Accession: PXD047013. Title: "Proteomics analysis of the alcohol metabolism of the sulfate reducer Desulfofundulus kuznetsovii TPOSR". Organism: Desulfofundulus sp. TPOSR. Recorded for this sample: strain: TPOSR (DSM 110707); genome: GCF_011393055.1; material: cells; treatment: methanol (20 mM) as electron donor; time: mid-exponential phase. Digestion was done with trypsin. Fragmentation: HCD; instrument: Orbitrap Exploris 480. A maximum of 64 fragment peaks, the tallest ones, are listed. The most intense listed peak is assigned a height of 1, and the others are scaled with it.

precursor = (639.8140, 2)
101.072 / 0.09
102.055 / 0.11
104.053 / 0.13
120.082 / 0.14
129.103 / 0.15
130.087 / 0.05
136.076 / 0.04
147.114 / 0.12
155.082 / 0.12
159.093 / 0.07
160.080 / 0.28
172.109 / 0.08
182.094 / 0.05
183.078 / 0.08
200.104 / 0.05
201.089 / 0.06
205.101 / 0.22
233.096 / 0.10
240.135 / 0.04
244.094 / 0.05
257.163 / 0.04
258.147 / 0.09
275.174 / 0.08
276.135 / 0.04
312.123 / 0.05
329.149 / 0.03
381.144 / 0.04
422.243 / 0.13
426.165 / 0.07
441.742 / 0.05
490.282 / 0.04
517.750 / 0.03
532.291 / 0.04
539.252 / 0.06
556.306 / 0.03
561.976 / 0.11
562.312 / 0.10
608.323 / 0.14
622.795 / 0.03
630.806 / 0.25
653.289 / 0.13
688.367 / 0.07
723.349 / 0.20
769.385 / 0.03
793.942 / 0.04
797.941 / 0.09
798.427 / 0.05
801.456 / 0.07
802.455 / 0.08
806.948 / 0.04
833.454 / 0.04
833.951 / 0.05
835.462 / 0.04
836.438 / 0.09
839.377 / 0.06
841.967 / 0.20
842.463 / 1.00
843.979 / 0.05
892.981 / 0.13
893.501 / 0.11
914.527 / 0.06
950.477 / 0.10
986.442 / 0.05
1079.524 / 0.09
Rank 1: QAENLDWFQK - 99%
Mods: none
Error: +7.3 ppm
Share of listed intensity explained: 42%
Bond coverage: 8 of 9
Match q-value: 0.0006
Protein match: Acetyl-coenzyme A synthetase (acsA, A0A1M6ANU2)
Assigned peaks: y1 +K 147.114 | y2 +Q 275.174 | y3 +F 422.243 | y4 +W 608.323 | y5 +D 723.349 | y6 +L 836.438 | y7 +N 950.477 | y8 +E 1079.524 | b2 +QA 200.104 | b3 +E 329.149 | y1-18 129.103 | y1-17 130.087 | y2-18 257.163 | y2-17 258.147 | b2-18 182.094 | b2-17 183.078 | b3-17 312.123 | b4-17 426.165 | b5-17 539.252 | b6-18 653.289 | b7-18 839.377 | b8-18 986.442 | a1 101.072 | a2 172.109 | prec-18^2+ 630.806 | imm(E) 102.055 | imm(F) 120.082 | imm(W) 159.093